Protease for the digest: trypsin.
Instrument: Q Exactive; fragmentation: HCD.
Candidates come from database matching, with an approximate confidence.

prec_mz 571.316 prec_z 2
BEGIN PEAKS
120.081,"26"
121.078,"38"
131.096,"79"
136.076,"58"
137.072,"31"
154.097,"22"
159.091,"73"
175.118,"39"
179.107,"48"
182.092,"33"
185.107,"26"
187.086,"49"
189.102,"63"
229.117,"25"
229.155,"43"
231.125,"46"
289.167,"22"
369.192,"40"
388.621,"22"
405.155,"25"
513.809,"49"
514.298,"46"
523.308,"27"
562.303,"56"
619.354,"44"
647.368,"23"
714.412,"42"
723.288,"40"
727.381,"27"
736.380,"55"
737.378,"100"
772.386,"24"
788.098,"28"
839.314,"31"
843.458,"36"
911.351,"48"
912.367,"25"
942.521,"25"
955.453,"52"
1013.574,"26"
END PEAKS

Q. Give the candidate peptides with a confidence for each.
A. QAVETVPELR
Conf.: 99%

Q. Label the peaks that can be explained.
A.
y1	175.118
y4	514.298
y6	714.412
y7	843.458
y8	942.521
y9	1013.574
b2-H2O	182.092
prec-H2O^2	562.303

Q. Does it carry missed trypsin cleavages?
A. No, none.

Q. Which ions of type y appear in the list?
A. y1, y4, y6, y7, y8 and y9.

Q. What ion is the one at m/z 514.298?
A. mz=514.298; ion=y4; description=the last 4 residues (PELR), charge 1+

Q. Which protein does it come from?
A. mannose-6-phosphate isomerase (LOC112283906, A0A2K1KFL2), residues 152 to 161.